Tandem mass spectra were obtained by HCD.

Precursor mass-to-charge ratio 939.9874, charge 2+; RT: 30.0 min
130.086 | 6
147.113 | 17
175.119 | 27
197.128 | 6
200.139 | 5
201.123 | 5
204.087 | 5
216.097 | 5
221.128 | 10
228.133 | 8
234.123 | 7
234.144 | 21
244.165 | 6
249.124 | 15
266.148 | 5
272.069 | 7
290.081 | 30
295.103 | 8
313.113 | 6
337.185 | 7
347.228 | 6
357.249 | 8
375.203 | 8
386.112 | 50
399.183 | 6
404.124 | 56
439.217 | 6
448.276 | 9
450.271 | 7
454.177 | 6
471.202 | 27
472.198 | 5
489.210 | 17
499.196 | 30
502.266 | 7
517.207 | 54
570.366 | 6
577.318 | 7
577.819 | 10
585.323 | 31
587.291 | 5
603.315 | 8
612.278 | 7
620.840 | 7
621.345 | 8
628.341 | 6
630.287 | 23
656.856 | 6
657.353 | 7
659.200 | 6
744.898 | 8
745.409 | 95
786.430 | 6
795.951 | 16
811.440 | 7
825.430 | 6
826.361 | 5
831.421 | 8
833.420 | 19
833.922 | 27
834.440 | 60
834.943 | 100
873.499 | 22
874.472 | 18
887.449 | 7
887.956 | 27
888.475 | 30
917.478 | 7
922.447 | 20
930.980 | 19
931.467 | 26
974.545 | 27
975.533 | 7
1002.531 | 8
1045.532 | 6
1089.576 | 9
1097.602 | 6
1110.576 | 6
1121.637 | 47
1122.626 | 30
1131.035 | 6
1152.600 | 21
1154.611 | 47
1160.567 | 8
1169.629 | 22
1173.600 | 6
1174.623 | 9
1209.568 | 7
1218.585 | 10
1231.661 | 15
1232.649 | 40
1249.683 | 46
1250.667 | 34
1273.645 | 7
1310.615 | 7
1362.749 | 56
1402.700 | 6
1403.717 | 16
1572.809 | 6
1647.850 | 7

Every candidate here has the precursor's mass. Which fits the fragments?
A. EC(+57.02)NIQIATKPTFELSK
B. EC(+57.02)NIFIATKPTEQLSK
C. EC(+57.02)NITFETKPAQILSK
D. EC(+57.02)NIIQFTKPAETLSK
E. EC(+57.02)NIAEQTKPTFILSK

The answer is EC(+57.02)NIIQFTKPAETLSK, option D. Matching b and y ions: 9 for A, 7 for B, 7 for C, 15 for D and 7 for E.

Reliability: very strong
Identified fragments: 147.113 is y1 | 234.144 is y2 | 347.228 is y3 | 448.276 is y4 | 577.318 is y5 | 745.409 is y7 | 873.499 is y8 | 974.545 is y9 | 1121.637 is y10 | 1249.683 is y11 | 1362.749 is y12 | 290.081 is b2 | 404.124 is b3 | 517.207 is b4 | 630.287 is b5 | 130.086 is y1-NH3 | 1231.661 is y11-H2O | 1232.649 is y11-NH3 | 786.430 is y14-H2O²⁺ | 272.069 is b2-H2O | 386.112 is b3-H2O | 499.196 is b4-H2O | 612.278 is b5-H2O | 489.210 is a4 | 930.980 is p-H2O²⁺ | 931.467 is p-NH3²⁺ | 200.139 is int. NI-CO | 201.123 is int. LS | 221.128 is int. FT-CO | 228.133 is int. NI | 249.124 is int. FT